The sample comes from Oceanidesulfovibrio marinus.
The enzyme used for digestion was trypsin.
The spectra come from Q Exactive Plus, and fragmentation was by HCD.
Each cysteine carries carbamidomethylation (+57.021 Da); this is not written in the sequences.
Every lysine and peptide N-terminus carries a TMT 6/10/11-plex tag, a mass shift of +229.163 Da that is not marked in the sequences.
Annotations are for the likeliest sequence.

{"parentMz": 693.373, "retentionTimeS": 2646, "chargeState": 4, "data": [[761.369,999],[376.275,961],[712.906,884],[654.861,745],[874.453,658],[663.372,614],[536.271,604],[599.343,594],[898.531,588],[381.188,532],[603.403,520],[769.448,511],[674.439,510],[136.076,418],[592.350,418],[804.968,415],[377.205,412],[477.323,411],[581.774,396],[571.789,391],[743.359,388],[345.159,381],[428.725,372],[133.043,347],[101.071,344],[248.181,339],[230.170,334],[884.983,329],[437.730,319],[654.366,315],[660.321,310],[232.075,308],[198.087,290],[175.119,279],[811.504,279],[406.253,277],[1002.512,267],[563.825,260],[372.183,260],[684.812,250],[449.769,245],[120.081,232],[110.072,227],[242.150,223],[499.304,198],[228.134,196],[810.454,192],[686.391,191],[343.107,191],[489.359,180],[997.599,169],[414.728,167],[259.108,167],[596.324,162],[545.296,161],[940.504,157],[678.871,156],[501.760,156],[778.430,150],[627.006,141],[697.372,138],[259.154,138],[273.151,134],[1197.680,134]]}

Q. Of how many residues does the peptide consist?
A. Peptide length = 21 residues.

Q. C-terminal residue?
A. Lysine, written K.

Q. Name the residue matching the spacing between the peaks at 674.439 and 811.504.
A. A difference of 137.065 is observed; it matches histidine (H), residue mass 137.059.

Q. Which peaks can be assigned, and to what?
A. 376.275 y1, 489.359 y2, 603.403 y3, 674.439 y4, 811.504 y5, 406.253 y5^2, 898.531 y6, 449.769 y6^2, 997.599 y7, 499.304 y7^2, 563.825 y8^2, 1197.680 y9, 599.343 y9^2, 663.372 y10^2, 712.906 y11^2, 769.448 y12^2, 804.968 y13^2, 884.983 y14^2, 377.205 b1, 545.296 b3, 660.321 b4, 761.369 b5, 874.453 b6, 1002.512 b7, 654.366 y10-18^2, 654.861 y10-17^2, 940.504 y15-17^2, 596.324 b4-64, 697.372 b5-64, 743.359 b5-18, 810.454 b6-64, 228.134 int. VQ, 232.075 int. CA, 242.150 int. LQ, 345.159 int. CAL, 101.071 immonium Q, 110.072 immonium H, 133.043 immonium C(cam), 230.170 tag ion

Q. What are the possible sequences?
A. M(ox)PADTLQCALVQAEVSHANIK
Probability correct: 0.99

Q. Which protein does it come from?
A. 2Fe-2S iron-sulfur cluster binding domain-containing protein (E8L03_11880, A0ABX6NH41), residues 203 to 223 (other genes whose proteins hold it: 1).

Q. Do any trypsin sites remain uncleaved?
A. No, none.

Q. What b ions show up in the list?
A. b1, b3, b4, b5, b6 and b7.

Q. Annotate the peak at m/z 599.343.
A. It is y9^2 at m/z 599.343: the last 9 residues (AEVSHANIK), charge 2+.